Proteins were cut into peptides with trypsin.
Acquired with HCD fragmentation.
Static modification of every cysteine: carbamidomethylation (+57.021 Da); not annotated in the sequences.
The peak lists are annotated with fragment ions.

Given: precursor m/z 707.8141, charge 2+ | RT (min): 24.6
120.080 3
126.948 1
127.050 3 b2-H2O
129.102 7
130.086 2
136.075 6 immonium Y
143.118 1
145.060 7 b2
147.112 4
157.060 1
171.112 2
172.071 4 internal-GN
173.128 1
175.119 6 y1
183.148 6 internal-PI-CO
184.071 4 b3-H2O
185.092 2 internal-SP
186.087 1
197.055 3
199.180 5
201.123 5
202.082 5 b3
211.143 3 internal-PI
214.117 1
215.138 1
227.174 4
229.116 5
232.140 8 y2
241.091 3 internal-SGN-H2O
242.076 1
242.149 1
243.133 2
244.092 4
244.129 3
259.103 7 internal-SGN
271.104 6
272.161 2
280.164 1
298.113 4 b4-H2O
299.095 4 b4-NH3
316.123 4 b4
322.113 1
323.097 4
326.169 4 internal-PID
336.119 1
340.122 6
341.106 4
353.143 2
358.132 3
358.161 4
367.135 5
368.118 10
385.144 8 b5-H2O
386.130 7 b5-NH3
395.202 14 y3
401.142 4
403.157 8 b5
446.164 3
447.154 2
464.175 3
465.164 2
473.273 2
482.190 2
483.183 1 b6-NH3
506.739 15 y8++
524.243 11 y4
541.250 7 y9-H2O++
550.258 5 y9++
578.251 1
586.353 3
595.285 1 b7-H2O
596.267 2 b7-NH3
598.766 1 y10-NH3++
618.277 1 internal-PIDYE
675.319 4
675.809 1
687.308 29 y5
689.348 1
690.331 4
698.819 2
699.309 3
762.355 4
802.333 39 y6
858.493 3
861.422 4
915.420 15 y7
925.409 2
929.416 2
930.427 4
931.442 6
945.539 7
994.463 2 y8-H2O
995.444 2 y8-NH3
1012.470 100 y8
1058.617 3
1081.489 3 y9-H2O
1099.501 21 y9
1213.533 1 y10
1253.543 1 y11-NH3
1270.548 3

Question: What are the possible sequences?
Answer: GSGNSPIDYEYGR, probability 99%
Probable co-eluting peptide: DLELSGSKPGATLK, 2+, precursor 708.39. Ions: 147.112 y1; 229.116 b2; 358.161 b3; 586.353 y6; 945.539 y10; 1058.617 y11